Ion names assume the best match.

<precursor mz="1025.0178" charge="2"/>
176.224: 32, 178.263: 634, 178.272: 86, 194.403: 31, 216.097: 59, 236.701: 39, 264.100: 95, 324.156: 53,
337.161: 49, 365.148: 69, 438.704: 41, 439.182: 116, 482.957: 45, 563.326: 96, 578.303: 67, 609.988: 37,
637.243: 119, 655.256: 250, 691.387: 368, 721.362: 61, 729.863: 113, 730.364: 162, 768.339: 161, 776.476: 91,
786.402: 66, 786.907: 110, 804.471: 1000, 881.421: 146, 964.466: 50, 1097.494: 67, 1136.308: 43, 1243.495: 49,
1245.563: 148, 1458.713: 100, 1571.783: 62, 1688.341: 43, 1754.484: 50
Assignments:
804.471 b7
691.387 b6
655.256 internal-PPEDSE
730.364 b13^2+ M+1
1245.563 y11
439.182 internal-PPED
729.863 b13^2+
786.907 b14^2+ M+1
1458.713 b13
563.326 b5
264.100 y2
776.476 a7
365.148 y3
786.402 b14^2+
216.097 internal-TN
324.156 internal-PPE
337.161 internal-QHA
Ranking:
- LIQHAQIPPEDSEIITNM 90%
Mods: none
Monoisotopic mass: 2048.0248 Da
Precursor error: -1.9 ppm
Share of listed intensity explained: 61%
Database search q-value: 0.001
Source protein: Syntaxin-binding protein 1 (STXBP1, A0A096P203)
Location: 426-443
Precursor neutral mass: 2048.021 Da
Peptide ends: one end was not made by the enzyme
Residues whose order the peaks leave open: L1-A5, P8-E13, N17-M18

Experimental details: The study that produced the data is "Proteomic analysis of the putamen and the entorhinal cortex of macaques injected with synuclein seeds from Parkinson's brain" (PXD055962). The sample: organism: Papio (baboon). The digestion used trypsin. Peptides were fragmented with HCD and the spectra were recorded on Orbitrap Fusion Lumos.